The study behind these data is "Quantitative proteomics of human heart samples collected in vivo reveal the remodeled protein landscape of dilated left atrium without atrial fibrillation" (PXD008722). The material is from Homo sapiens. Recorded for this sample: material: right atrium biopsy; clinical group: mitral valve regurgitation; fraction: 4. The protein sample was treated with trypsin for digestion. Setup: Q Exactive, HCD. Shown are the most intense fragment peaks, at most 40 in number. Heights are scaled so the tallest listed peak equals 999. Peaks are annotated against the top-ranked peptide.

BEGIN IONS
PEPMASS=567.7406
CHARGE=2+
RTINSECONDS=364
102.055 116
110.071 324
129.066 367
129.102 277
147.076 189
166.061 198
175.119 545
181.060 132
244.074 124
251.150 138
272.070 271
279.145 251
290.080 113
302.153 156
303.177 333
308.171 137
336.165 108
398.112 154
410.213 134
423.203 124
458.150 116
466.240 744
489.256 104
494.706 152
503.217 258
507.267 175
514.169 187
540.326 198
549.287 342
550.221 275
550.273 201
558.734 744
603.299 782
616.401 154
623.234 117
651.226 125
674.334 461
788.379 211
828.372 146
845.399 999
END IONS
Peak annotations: 102.055 is a1+, 110.071 is immonium H, 175.119 is y1+, 272.070 is b2-H2O+, 290.080 is b2+, 302.153 is y4++, 303.177 is y2+, 423.203 is y7++, 466.240 is y3+, 494.706 is y8-NH3++, 503.217 is y8++, 514.169 is b5-H2O+, 558.734 is parent-H2O++, 603.299 is y4+, 651.226 is b6-H2O+, 674.334 is y5+, 788.379 is y6+, 828.372 is y7-NH3+, 845.399 is y7+
Top hit: EC[+57.0215]GNAHYQR (0.99)
Modified residues: carbamidomethylation on C2 | Molecular formula: C45H67N17O16S | Intensity explained: 64% | Source protein: Peptidyl-prolyl cis-trans isomerase FKBP8 (FKBP8, Q14318) | Order not shown by the fragments: none